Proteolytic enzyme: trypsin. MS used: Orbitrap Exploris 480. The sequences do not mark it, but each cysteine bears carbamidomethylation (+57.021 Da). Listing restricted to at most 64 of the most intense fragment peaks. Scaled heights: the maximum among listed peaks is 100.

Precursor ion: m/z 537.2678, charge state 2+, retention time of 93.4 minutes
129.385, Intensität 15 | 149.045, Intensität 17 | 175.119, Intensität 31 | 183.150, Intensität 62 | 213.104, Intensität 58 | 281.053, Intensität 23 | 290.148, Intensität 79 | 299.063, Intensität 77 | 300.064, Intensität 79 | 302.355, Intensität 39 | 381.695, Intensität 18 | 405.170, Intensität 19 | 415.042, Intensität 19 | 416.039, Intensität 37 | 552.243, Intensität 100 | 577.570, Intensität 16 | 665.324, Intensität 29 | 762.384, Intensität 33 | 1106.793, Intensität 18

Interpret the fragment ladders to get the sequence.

For the precursor at m/z 537.2678 in charge state 2+, the neutral mass is 1072.521 Da.

Starting from water plus a proton (19.018), the y series reads from the C-terminus:
y1 175.119: +156.101 = R
y2 290.148: +115.029 = D
y3 405.170: +115.022 = D
y4 552.243: +147.073 = F
y5 665.324: +113.081 = L/I
y6 762.384: +97.060 = P
Intact peptide (MH+) less the final y ion: 311.14 = an open gap

What the steps support is <gap 311.14>PLFDDR; they leave the rest open. Read L as L or I.

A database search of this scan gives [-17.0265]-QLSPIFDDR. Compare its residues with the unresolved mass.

- [-17.0265]-QLS: calculated 311.148, observed 311.14
Its calculated mass is 1072.519 Da, and the precursor gives 1072.521.

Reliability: confident, 99%
Explained peaks: 552.243 y4, 290.148 y2, 762.384 y6, 175.119 y1, 665.324 y5, 405.170 y3, 381.695 y6(2+)